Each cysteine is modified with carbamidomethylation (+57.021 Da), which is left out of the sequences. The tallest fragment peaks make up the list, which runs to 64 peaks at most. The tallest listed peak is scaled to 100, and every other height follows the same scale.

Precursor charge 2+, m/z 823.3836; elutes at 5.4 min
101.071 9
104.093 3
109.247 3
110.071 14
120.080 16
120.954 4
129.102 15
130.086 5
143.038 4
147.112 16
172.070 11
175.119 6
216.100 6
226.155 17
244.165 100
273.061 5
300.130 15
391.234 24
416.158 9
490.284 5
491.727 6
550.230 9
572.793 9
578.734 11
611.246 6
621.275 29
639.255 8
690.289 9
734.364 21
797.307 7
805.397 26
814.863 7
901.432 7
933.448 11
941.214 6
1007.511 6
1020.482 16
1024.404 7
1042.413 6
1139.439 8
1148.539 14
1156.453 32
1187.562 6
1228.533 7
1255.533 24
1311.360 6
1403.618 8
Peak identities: y(1) at 147.112, y(2) at 244.165, y(3) at 391.234, y(10) at 1007.511, y(11)^2 at 572.793, b(2) at 172.070, b(6) at 639.255, b(8) at 797.307, b(11) at 1042.413, b(12) at 1156.453, b(12)^2 at 578.734, b(13) at 1255.533, y(1)-H2O at 129.102, y(1)-NH3 at 130.086, y(2)-H2O at 226.155, b(11)-H2O at 1024.404, b(12)-NH3 at 1139.439, prec-NH3^2 at 814.863, int. SQ at 216.100, Q immonium at 101.071, H immonium at 110.071, F immonium at 120.080
Ranked matches:
  NGDSQHSASSANVFPK (prob. 0.99)
Formula: C68H104N22O26 | Monoisotopic mass: 1644.7492 Da | Error: +2.1 ppm | Matched intensity: 60% | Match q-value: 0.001 | Order not fixed by the main ion series: N1-G2, D3-Q5, S7-A8, S9-A11

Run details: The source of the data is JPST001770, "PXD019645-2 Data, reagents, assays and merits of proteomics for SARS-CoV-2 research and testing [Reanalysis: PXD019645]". The digestion used trypsin. The experiment used Orbitrap Fusion Lumos as its mass spectrometer.